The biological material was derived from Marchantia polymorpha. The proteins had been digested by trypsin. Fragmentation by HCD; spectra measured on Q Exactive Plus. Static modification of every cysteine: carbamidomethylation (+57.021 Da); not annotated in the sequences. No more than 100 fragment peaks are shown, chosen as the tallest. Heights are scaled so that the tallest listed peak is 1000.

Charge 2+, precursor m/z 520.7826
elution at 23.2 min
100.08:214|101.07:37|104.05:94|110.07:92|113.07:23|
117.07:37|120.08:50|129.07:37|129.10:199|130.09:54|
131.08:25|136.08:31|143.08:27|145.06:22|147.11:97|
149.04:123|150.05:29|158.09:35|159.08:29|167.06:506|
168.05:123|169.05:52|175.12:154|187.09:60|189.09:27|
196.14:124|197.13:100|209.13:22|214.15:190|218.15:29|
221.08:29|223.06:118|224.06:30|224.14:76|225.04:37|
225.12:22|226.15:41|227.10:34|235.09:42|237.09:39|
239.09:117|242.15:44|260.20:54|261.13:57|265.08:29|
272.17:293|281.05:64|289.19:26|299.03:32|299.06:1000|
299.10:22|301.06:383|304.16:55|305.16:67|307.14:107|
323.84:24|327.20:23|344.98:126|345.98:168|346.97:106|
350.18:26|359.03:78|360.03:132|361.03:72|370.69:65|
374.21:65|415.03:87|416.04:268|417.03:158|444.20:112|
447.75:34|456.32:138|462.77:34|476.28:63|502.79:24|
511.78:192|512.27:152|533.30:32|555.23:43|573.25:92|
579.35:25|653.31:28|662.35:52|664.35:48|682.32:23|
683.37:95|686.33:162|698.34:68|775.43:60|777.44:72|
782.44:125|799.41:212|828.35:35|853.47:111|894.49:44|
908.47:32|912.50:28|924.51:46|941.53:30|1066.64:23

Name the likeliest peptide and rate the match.
QIIIEHCK
Reliability: 99%

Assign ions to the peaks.
101.07 -> a1, 110.07 -> Imm-H, 129.10 -> y1-H2O, 130.09 -> y1-NH3, 147.11 -> y1, 214.15 -> a2, 224.14 -> b2-H2O, 225.12 -> b2-NH3, 242.15 -> b2, 307.14 -> y2, 444.20 -> y3, 511.78 -> precursor-H2O++, 512.27 -> precursor-NH3++, 555.23 -> y4-H2O, 573.25 -> y4, 579.35 -> b5-H2O, 686.33 -> y5, 799.41 -> y6, 894.49 -> y7-H2O, 912.50 -> y7

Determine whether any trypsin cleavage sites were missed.
None.

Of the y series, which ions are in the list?
y1, y2, y3, y4, y5, y6 and y7.

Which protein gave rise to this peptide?
Selenoprotein H (AXG93_17s1070, A0A176VHG2), residues 115 to 122.

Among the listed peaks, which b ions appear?
b2.